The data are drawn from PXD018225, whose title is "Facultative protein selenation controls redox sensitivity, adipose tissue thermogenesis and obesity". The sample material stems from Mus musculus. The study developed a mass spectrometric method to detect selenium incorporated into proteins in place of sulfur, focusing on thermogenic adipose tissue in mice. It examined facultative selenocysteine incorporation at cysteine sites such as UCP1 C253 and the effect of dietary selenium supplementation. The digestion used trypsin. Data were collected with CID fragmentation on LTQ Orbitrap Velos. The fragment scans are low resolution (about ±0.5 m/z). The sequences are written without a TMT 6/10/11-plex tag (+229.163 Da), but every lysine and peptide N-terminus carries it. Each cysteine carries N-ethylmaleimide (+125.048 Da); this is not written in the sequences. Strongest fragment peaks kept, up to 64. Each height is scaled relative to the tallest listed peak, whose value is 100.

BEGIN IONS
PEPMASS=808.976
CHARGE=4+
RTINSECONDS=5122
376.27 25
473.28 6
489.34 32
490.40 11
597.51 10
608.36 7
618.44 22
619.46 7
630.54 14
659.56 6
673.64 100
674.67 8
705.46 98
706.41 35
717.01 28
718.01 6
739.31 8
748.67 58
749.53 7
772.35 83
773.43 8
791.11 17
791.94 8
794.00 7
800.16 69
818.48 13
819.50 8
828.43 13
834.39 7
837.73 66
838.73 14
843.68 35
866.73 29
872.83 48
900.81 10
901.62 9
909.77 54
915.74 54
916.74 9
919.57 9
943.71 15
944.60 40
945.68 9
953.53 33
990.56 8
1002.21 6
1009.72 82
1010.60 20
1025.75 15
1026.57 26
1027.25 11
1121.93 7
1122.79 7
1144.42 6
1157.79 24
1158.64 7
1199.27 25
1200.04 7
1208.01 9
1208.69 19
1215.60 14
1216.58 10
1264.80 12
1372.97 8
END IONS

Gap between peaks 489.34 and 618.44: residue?
The interval measures 129.10 and matches glutamate (E), residue mass 129.04.

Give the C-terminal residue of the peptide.
Lysine (K)

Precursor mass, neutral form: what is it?
M = (m/z − 1.00728) × 4 = 3231.875 Da.

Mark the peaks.
y1	376.27
y2	489.34
y3	618.44
y4	705.46
y5	818.48
y6	919.57
y7	990.56
y9	1215.60
y9(2+)	608.36
b6(2+)	659.56
b7(2+)	717.01
b9(3+)	630.54
b10(2+)	1009.72
b12(3+)	748.67
b13(2+)	1157.79
b13(3+)	772.35
b14(2+)	1208.01
b15(2+)	1264.80
b15(3+)	843.68
b16(3+)	872.83
b17(2+)	1372.97
b17(3+)	915.74
b18(3+)	953.53
b14-18(2+)	1199.27
y2+i	490.40
y3+i	619.46
y4+i	706.41
y5+i	819.50
y9+i	1216.58

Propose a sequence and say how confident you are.
EKLCFLDKVEPQATISEIK [high]

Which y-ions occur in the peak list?
y1, y2, y3, y4, y5, y6, y7 and y9.

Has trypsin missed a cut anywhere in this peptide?
No cut occurred after K2 and K8, so the count is 2.